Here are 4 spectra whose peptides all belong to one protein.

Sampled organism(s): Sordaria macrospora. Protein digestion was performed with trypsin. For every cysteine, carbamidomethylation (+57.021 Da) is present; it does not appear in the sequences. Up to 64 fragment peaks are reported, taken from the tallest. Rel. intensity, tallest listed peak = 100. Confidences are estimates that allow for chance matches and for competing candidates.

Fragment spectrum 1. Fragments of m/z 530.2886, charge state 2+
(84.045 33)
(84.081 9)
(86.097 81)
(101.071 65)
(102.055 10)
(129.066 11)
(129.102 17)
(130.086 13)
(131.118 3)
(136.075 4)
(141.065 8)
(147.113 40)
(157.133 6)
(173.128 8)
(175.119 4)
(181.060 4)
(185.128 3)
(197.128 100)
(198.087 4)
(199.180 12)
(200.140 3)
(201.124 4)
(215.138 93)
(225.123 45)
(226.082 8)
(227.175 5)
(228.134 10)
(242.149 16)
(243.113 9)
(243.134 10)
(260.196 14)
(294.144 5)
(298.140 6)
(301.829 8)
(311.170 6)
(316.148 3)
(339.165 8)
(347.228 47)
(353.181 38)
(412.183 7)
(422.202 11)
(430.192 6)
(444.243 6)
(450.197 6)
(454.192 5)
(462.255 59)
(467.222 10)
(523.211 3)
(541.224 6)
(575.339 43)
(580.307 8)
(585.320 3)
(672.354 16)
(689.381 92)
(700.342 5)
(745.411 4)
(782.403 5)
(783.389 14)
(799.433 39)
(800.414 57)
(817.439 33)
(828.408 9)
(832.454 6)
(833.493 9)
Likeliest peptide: ELQNLDSLK, 0.99
Annotated peaks:
| m/z | ion |
|---|---|
| 84.045 | imm E-H2O |
| 84.081 | imm K-NH3 |
| 86.097 | imm L/I |
| 101.071 | imm Q |
| 102.055 | a1 |
| 129.102 | y1-H2O |
| 130.086 | y1-NH3 |
| 147.113 | y1 |
| 173.128 | internal SL-CO |
| 200.140 | internal NL-CO |
| 201.124 | internal SL |
| 215.138 | a2 |
| 225.123 | b2-H2O |
| 228.134 | internal NL |
| 242.149 | internal LQ |
| 243.134 | b2 |
| 260.196 | y2 |
| 298.140 | internal LDS-H2O |
| 316.148 | internal LDS |
| 347.228 | y3 |
| 353.181 | b3-H2O |
| 430.192 | internal NLDS |
| 444.243 | y4-H2O |
| 462.255 | y4 |
| 467.222 | b4-H2O |
| 575.339 | y5 |
| 580.307 | b5-H2O |
| 672.354 | y6-NH3 |
| 689.381 | y6 |
| 799.433 | y7-H2O |
| 800.414 | y7-NH3 |
| 817.439 | y7 |

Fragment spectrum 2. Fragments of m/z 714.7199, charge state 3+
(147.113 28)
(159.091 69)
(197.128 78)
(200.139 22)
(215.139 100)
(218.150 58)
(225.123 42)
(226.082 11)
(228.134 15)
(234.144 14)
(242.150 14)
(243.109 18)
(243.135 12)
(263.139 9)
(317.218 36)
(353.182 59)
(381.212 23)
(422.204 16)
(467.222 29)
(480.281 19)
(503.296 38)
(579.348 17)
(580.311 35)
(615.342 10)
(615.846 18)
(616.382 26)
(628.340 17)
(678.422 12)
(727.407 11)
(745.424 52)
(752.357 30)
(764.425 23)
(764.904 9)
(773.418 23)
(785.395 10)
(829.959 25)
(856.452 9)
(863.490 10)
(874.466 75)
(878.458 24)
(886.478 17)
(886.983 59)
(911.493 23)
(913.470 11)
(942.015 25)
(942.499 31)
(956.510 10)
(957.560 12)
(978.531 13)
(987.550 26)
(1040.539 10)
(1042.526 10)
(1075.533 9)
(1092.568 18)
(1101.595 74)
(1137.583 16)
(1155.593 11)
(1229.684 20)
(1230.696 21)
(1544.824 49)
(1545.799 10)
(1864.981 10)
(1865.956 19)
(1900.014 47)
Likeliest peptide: ELQNLDSLKNLEELWVAK, 0.99
Annotated peaks:
| m/z | ion |
|---|---|
| 147.113 | y1 |
| 159.091 | imm W |
| 200.139 | y2-H2O |
| 215.139 | a2 |
| 218.150 | y2 |
| 225.123 | b2-H2O |
| 228.134 | internal NL |
| 242.150 | internal LQ |
| 243.109 | internal QN |
| 243.135 | b2 |
| 317.218 | y3 |
| 353.182 | b3-H2O |
| 467.222 | b4-H2O |
| 503.296 | y4 |
| 580.311 | b5-H2O |
| 615.342 | y10++ |
| 616.382 | y5 |
| 727.407 | y6-H2O |
| 745.424 | y6 |
| 856.452 | y7-H2O |
| 874.466 | y7 |
| 886.478 | y15++ |
| 913.470 | b8 |
| 987.550 | y8 |
| 1101.595 | y9 |
| 1137.583 | b10-H2O |
| 1155.593 | b10 |
| 1229.684 | y10 |
| 1230.696 | y10 13C |
| 1544.824 | y13 |
| 1900.014 | y16 |

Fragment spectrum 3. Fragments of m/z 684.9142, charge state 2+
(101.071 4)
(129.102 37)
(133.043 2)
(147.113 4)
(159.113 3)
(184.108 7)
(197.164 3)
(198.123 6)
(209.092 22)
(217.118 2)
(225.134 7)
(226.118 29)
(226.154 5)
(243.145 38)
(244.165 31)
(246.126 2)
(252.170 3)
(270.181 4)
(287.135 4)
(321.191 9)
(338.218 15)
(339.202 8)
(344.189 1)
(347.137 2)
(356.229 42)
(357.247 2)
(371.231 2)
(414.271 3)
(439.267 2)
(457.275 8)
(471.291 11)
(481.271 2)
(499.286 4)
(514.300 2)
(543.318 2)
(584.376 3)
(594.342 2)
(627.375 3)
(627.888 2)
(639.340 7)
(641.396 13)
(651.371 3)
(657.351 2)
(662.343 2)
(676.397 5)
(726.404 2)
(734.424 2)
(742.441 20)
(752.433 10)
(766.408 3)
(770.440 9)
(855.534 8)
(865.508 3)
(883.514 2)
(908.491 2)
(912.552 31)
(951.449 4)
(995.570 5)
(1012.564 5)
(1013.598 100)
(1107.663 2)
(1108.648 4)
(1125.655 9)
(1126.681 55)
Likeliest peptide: NKITGLTGLGGLPK, 0.99
Annotated peaks:
| m/z | ion |
|---|---|
| 129.102 | y1-H2O |
| 147.113 | y1 |
| 225.134 | b2-H2O |
| 226.118 | b2-NH3 |
| 226.154 | y2-H2O |
| 243.145 | b2 |
| 244.165 | y2 |
| 338.218 | b3-H2O |
| 339.202 | b3-NH3 |
| 356.229 | b3 |
| 357.247 | y3 |
| 414.271 | y4 |
| 439.267 | b4-H2O |
| 457.275 | b4 |
| 471.291 | y5 |
| 514.300 | b5 |
| 584.376 | y6 |
| 627.375 | b6 |
| 627.888 | y13++ |
| 641.396 | y7 |
| 676.397 | p-NH3++ |
| 742.441 | y8 |
| 855.534 | y9 |
| 912.552 | y10 |
| 1012.564 | b11 |
| 1013.598 | y11 |
| 1107.663 | b12-H2O |
| 1108.648 | b12-NH3 |
| 1125.655 | b12 |
| 1126.681 | y12 |

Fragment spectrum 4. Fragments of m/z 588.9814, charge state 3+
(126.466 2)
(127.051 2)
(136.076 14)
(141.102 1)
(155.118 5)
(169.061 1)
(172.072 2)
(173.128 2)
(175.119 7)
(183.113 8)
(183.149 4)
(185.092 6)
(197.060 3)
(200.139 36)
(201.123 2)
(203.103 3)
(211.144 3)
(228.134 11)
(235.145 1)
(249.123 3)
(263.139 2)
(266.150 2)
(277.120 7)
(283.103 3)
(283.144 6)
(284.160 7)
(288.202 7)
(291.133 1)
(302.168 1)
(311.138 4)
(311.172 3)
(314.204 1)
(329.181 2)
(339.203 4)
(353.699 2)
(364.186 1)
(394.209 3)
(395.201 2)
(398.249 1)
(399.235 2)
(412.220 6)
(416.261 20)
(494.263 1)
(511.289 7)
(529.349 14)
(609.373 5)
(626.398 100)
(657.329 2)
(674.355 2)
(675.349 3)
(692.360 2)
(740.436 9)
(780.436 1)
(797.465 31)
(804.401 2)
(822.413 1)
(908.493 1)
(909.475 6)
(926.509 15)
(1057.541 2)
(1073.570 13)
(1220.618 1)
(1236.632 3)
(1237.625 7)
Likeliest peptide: NLTTVYFEGNPLQLR, 0.99
Annotated peaks:
| m/z | ion |
|---|---|
| 136.076 | imm Y |
| 172.072 | internal GN |
| 173.128 | internal TV-CO |
| 175.119 | y1 |
| 183.113 | internal TV-H2O |
| 183.149 | internal PL-CO |
| 185.092 | internal TT-H2O |
| 200.139 | a2 |
| 201.123 | internal TV |
| 203.103 | internal TT |
| 211.144 | internal PL |
| 228.134 | b2 |
| 235.145 | internal VY-CO |
| 249.123 | internal FE-CO |
| 263.139 | internal VY |
| 277.120 | internal FE |
| 283.144 | internal YF-CO |
| 284.160 | internal TTV-H2O |
| 288.202 | y2 |
| 302.168 | internal TTV |
| 311.138 | internal YF |
| 311.172 | b3-H2O |
| 329.181 | b3 |
| 339.203 | internal PLQ |
| 364.186 | internal TVY |
| 398.249 | y3-H2O |
| 399.235 | y7++ |
| 412.220 | b4-H2O |
| 416.261 | y3 |
| 511.289 | b5-H2O |
| 529.349 | y4 |
| 609.373 | y5-NH3 |
| 626.398 | y5 |
| 674.355 | b6-H2O |
| 692.360 | b6 |
| 740.436 | y6 |
| 780.436 | y7-NH3 |
| 797.465 | y7 |
| 822.413 | b7-NH3 |
| 908.493 | y8-H2O |
| 909.475 | y8-NH3 |
| 926.509 | y8 |
| 1073.570 | y9 |
| 1236.632 | y10 |

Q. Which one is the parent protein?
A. Protein phosphatase 1 regulatory subunit 7 (SMACR_04650, A0A8S8ZHM9).

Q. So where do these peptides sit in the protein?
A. ELQNLDSLK (172-180), ELQNLDSLKNLEELWVAK (172-189), NKITGLTGLGGLPK (190-203), NLTTVYFEGNPLQLR (295-309).

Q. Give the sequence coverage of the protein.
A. They cover 47 of 335 residues (14%).